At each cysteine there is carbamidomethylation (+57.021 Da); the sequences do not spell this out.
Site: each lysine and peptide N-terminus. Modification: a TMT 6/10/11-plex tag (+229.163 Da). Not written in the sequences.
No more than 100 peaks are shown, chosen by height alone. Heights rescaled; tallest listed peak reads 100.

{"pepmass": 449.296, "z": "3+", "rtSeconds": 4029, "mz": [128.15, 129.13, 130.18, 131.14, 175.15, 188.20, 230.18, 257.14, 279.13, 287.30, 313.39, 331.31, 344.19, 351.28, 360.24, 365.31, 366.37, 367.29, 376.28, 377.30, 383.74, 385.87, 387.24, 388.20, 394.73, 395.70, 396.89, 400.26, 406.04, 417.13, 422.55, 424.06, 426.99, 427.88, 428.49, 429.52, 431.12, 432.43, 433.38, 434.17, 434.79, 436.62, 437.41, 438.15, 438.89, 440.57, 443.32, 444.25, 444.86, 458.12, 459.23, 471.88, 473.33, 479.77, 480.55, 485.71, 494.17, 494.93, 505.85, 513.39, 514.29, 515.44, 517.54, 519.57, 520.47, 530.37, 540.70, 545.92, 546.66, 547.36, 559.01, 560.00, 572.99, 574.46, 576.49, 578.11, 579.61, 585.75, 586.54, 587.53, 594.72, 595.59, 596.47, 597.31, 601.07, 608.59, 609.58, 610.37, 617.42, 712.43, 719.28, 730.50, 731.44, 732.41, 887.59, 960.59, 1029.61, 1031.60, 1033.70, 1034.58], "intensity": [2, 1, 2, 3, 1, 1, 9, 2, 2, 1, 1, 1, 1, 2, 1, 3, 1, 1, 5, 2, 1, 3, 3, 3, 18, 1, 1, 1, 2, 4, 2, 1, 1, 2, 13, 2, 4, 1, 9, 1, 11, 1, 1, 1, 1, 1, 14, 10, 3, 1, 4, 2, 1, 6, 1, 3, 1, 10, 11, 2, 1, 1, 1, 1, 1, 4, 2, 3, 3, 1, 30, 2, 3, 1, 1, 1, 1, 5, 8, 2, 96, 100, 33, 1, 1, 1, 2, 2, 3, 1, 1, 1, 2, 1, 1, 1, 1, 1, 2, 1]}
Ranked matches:
1) GTAPGKK (prob. 99%)
Mods: only the fixed ones
Elemental formula: C52[13C]12H111N12[15N]3O15
Calculated monoisotopic mass: 1344.8698 Da
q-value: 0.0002
Precursor neutral mass: 1344.866 Da
Residues whose order the peaks leave open: P4-K6
Peaks accounted for: 443.32 precursor-H2O^3 | 230.18 b3^2 | 479.77 y5^2 | 376.28 y1 | 530.37 y6^2 | 459.23 b3 | 388.20 b2 | 485.71 b6^2 | 377.30 y1+i

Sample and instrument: The biological material was derived from Rattus norvegicus. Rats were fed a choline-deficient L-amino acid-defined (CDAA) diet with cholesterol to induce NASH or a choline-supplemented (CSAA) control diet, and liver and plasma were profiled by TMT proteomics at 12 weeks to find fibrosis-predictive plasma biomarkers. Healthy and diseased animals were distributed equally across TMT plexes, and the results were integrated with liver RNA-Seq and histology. Experimental condition: strain: Han Wistar (RjHan:WI); time: 12 weeks on diet; diet: CDAA and CSAA animals mixed in one TMT plex. Digestion protease: trypsin. Instrument: Orbitrap Fusion Lumos, CID. MS2 resolution: low (0.5 m/z tolerance).